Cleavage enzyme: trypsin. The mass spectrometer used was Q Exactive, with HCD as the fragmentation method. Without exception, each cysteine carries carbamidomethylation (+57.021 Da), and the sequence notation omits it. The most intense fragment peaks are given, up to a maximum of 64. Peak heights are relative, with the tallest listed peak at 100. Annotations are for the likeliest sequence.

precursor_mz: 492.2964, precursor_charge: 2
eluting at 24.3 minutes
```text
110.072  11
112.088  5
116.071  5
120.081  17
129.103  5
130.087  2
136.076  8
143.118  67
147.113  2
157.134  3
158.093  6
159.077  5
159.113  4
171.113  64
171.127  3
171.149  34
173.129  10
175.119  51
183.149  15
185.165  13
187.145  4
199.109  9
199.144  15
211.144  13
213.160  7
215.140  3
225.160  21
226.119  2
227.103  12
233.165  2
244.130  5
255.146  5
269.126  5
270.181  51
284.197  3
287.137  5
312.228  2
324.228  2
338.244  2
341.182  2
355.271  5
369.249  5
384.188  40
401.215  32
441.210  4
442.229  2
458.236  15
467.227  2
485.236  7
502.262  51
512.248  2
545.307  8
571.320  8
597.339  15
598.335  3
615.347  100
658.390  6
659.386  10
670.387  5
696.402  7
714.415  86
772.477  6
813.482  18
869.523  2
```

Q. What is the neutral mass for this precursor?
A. 982.578 Da = 2 × (m/z − 1.00728).

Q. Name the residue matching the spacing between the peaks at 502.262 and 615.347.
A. It works out to 113.085, which fits leucine or isoleucine (L/I) (residue mass 113.084).

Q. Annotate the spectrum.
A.
Imm-R-NH3 112.088
a_2 143.118
y_1-NH3 158.093
b_2 171.113
internal-VV-CO 171.149
y_1 175.119
internal-LV-CO 185.165
internal-LT-CO 187.145
internal-TP 199.109
internal-VV 199.144
internal-LV 213.160
internal-LT 215.140
internal-PE 227.103
b_3 270.181
y_2-NH3 287.137
internal-LVV 312.228
b_4 369.249
y_3-NH3 384.188
y_3 401.215
y_4-NH3 485.236
y_4 502.262
y_5-H2O 597.339
y_5 615.347
y_6-H2O 696.402
y_6 714.415
y_7 813.482

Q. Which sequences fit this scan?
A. GLVVLTPER
Estimated confidence: very strong, 99%

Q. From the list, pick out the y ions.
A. y1, y3, y4, y5, y6 and y7.

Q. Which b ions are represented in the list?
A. b2, b3 and b4.